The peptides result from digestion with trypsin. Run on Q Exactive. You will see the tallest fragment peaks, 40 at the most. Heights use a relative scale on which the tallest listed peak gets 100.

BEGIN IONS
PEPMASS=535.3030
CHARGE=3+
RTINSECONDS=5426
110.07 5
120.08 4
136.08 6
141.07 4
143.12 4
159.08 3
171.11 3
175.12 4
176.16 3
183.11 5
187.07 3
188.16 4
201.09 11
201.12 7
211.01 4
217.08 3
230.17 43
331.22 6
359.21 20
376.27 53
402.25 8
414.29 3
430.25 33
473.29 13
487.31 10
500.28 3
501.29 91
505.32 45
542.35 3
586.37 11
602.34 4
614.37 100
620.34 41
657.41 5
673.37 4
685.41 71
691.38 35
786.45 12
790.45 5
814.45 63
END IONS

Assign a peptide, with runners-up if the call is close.
[TMT6plex]-EAALAEVADEK[TMT6plex], probability 0.99

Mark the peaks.
b4 614.37, b3 501.29, b5 685.41, b6 814.45, y1 376.27, y2 505.32, intact tag 230.17, y3 620.34, y4 691.38, b2 430.25, b1 359.21, a3 473.29, a6 786.45, a4 586.37, internal AE 201.09, y2-H2O 487.31, a2 402.25, a1 331.22, a5 657.41, y5 790.45, internal VA-CO 143.12, y3-H2O 602.34, y4-H2O 673.37, internal VA 171.11, internal AD-CO 159.08, internal AD 187.07

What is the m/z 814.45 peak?
That's b6 at m/z 814.45, in other words the first 6 residues (EAALAE), charge 1+.